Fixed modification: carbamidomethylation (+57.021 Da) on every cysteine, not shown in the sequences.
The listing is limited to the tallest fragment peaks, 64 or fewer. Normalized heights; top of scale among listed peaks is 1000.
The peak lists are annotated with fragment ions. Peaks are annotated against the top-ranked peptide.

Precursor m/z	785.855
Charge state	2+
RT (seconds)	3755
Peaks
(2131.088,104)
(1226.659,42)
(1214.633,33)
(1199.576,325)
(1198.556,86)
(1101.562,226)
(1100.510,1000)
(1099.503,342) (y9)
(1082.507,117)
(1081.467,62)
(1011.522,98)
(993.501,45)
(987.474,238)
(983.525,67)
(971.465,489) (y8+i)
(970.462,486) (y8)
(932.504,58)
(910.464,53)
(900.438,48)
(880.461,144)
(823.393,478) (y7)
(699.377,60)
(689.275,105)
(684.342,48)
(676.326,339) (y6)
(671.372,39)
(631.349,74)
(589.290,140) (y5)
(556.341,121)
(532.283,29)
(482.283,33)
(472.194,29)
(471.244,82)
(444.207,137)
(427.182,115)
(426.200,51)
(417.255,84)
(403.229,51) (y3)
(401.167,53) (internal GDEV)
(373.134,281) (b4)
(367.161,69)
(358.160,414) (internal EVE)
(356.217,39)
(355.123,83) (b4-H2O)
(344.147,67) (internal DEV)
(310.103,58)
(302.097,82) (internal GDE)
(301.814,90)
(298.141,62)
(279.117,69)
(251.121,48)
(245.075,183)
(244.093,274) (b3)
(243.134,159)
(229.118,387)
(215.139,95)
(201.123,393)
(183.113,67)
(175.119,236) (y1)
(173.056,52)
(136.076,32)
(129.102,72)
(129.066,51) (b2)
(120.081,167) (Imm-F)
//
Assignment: AGDEVEFFSGELDR, 0.99
Mods: none; Chemical formula: C68H99N17O26; Calculated mass: 1569.6947 Da; Explained intensity: 42%; Cleavages seen: 10 of 13; Taxon: Sordaria macrospora; Measured neutral mass: 1569.695 Da
Another precursor seems to contribute: IELLCACGGNCLNPVSDHIGR/3 at m/z 785.71, with b2 243.13, b3 356.22, y4 482.28, y6 684.34, y8 880.46

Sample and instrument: Source organism: Sordaria macrospora. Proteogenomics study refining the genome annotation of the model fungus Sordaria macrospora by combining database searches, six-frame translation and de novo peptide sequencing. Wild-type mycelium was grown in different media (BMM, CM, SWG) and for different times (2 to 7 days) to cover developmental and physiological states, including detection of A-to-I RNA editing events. Conditions of this sample: strain: R19027 (wild type); genotype: wild type; genome: PRJNA391581; material: mycelium; time: 7 days; medium: BMM liquid medium; method: trypsin digestion, pH 8. The peptides come from proteins digested with trypsin.